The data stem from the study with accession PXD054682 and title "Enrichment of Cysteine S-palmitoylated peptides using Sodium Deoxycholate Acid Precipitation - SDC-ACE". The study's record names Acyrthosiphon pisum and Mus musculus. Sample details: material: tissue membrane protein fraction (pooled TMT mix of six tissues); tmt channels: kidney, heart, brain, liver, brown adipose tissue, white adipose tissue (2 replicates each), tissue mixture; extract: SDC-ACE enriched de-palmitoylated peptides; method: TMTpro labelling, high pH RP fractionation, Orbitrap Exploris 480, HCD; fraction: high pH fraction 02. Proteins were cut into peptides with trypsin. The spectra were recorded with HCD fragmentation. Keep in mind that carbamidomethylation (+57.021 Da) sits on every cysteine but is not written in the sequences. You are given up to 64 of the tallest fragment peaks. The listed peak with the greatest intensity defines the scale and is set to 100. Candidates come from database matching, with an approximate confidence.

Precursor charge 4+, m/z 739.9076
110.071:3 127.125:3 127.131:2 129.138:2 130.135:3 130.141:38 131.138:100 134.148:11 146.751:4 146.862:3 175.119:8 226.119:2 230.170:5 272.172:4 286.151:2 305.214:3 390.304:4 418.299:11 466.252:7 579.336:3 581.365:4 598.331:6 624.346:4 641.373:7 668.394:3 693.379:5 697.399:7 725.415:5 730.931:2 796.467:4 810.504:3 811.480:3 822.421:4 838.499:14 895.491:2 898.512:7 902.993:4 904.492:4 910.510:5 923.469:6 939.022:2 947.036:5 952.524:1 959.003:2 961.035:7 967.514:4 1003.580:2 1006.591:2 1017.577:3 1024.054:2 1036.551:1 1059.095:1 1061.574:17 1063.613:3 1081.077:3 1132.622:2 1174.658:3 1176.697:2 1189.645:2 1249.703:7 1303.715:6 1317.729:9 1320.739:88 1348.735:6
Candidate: VNRIDVVNLEGNQRVTLITENLGHPR
Reliability: secure
PTMs: none
Theoretical neutral mass: 2955.6002 Da
Error: +0.4 ppm
Backbone bonds with an ion: 15 of 25
From protein: Low-density lipoprotein receptor-related protein 2 (Lrp2, A2ARV4)
Organism: Mus musculus
Measured neutral mass: 2955.601 Da
Residues the ladder does not order: V1-D5, G11-T16, G23-H24
Peak identities:
| m/z | ion |
|---|---|
| 110.071 | H immonium |
| 175.119 | y1 |
| 272.172 | y2 |
| 466.252 | y4 |
| 579.336 | y5 |
| 598.331 | b5 |
| 693.379 | y6 |
| 697.399 | b6 |
| 796.467 | b7 |
| 822.421 | y7 |
| 895.491 | b16-H2O(2+) |
| 902.993 | y16(2+) |
| 904.492 | b16(2+) |
| 910.510 | b8 |
| 923.469 | y8 |
| 952.524 | b17-NH3(2+) |
| 959.003 | y17-NH3(2+) |
| 961.035 | b17(2+) |
| 967.514 | y17(2+) |
| 1017.577 | b18(2+) |
| 1024.054 | y18(2+) |
| 1036.551 | y9 |
| 1059.095 | b19-H2O(2+) |
| 1081.077 | y19(2+) |
| 1132.622 | b20(2+) |
| 1189.645 | b21(2+) |